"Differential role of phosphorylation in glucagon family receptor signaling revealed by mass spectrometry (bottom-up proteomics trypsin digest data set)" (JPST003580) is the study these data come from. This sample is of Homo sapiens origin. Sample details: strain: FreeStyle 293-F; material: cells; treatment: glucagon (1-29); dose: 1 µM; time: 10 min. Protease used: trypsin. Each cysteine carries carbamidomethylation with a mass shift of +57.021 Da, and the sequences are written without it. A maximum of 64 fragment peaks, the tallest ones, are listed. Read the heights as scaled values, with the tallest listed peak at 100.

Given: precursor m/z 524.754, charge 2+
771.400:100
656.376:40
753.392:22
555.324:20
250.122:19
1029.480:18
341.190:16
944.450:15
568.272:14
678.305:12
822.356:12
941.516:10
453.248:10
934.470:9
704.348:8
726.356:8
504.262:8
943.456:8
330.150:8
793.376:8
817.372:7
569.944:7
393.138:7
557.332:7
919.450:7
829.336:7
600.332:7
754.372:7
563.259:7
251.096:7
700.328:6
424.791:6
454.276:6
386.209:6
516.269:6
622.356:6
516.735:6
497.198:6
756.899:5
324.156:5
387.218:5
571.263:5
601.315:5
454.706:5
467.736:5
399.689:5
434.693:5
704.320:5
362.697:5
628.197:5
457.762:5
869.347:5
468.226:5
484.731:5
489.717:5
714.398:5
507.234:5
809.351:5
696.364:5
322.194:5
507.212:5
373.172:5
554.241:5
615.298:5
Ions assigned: a2 (250.122), y3 (341.190), y7^2+ (386.209), b3 (393.138), int TTIH (453.248), y4 (454.276), y8^2+ (467.736), y5 (555.324), y6 (656.376), y7-H2O (753.392), y7-NH3 (754.372), y7 (771.400), y8 (934.470)
Top hit: NYDTTIHGK [firm]
Modifications: none | Elemental formula: C45H69N13O16 | Bond coverage: 6 of 8 | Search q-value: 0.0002 | From protein: Unconventional myosin-Id (MYO1D, O94832) | Location: 367-375 | Protein's organism: Homo sapiens